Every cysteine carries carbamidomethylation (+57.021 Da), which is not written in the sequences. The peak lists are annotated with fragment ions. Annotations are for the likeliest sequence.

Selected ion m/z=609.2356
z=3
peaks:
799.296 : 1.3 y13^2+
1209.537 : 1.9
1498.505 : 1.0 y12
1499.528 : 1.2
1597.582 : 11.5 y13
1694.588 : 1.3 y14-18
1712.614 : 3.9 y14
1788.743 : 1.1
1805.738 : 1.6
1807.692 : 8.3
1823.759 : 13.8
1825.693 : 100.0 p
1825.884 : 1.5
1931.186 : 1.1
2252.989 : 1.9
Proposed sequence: LDVGNFSWGSECCTR + a calcium ion in place of two protons (+37.947 Da) (site open) [0.40]
Neutral mass: 1824.685 Da

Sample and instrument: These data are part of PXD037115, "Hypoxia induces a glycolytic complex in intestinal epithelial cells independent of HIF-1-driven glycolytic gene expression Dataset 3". organism=Homo sapiens. The sample: strain: Caco-2; material: cells. The protease used was trypsin. MS/MS acquired on Q Exactive. Fragments with a clear isotope pattern were recalculated as singly charged ions.